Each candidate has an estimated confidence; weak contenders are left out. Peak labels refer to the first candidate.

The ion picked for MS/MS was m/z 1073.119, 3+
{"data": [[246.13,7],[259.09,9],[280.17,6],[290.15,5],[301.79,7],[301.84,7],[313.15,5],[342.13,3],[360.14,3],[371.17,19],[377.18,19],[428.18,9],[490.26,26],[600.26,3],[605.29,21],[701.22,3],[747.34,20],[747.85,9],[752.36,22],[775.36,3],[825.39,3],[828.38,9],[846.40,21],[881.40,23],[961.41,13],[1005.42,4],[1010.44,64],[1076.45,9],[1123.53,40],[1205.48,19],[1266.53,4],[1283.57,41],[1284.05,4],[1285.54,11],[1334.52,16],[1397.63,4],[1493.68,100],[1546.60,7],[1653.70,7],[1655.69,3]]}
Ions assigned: 259.09 internal EE, 290.15 y2, 313.15 internal PSQ, 371.17 internal C(+57.02)PL, 377.18 y3, 428.18 internal PSQD, 490.26 y4, 600.26 b6, 605.29 y5, 747.34 b7, 752.36 y6, 828.38 b8-H2O, 846.40 b8, 881.40 y7, 961.41 b9, 1010.44 y8, 1076.45 b10, 1123.53 y9, 1205.48 b11, 1266.53 y10-NH3, 1283.57 y10, 1334.52 b12, 1493.68 y12, 1546.60 b14-H2O, 1653.70 y13
Putative IDs:
1) APSQDTFVDDEEETC(+57.02)PLC(+57.02)IEEFDLSDR (confidence 0.99)
Mods: carbamidomethylation on C15 and carbamidomethylation on C18
Calculated monoisotopic mass: 3216.3387 Da
Explained intensity: 87%
Cleavages seen: 18 of 26
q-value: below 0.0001
From protein: General negative regulator of transcription subunit 4 (SMACR_00657, A0A8S9A001)
Observed mass: 3216.335 Da
Stretches of unproven order: A1-T6, E13-T14, P16-L17, D26-R27

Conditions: The sample material stems from Sordaria macrospora. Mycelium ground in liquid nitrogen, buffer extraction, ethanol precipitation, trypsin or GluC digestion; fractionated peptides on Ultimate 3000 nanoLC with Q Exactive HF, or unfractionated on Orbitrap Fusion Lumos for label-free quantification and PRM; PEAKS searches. Sample details: strain: R19027 (wild type); genotype: wild type; genome: PRJNA391581; material: mycelium; time: 7 days; medium: BMM liquid medium; method: trypsin digestion, pH 8. Enzymatic digestion was performed using trypsin.